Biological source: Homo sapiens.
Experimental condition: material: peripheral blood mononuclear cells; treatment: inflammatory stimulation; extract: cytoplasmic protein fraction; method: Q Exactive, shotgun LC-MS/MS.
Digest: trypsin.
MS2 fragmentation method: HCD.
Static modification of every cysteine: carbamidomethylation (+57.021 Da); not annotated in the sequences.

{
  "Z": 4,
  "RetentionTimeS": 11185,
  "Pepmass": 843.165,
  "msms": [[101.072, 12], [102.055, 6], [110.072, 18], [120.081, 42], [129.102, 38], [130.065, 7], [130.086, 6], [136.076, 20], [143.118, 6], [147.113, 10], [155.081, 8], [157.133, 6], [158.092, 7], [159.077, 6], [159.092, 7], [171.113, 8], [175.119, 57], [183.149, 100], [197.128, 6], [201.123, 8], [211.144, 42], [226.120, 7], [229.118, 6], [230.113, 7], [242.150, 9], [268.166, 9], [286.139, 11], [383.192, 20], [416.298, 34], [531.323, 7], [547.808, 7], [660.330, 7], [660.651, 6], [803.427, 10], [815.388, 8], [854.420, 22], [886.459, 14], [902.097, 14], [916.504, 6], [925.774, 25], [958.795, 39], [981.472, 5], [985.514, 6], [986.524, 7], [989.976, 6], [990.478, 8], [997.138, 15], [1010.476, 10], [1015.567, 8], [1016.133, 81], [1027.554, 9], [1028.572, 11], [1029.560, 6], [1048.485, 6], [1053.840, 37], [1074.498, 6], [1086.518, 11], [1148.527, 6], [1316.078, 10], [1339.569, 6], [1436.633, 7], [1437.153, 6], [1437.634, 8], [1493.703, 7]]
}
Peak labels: [(175.119, "y1 +R"), (416.298, "y3 +LK"), (531.323, "y4 +D"), (886.459, "y7 +PEE"), (985.514, "y8 +V"), (854.420, "y14^2+"), (989.976, "y16^2+ +RD"), (660.330, "y16^3+"), (902.097, "y22^3+"), (925.774, "y23^3+ +A"), (958.795, "y24^3+ +V"), (997.138, "y25^3+ +D"), (1016.133, "y26^3+ +G"), (1053.840, "y27^3+ +I"), (211.144, "b2 +LP"), (1086.518, "b19^2+"), (158.092, "y1-17"), (981.472, "y16-17^2+"), (1074.498, "y18-17^2+"), (183.149, "a2"), (143.118, "int(IG-28)"), (171.113, "int(IG)"), (197.128, "int(VP)"), (201.123, "int(DL-28)"), (229.118, "int(DL)"), (230.113, "int(TQ)"), (268.166, "int(PIG)"), (286.139, "int(IGD)"), (383.192, "int(PIGD)"), (101.072, "imm Q"), (102.055, "imm E"), (120.081, "imm F"), (136.076, "imm Y"), (986.524, "y8 isotope"), (990.478, "y16^2+ isotope")]
ID: LPIGDVATQYFADRDMFCAGRVPEEDLKR
Posterior probability: 99%
Chemical formula: C147H229N41O46S2
Matched intensity: 73%
Protein's organism: Homo sapiens
Measured neutral mass: 3368.631 Da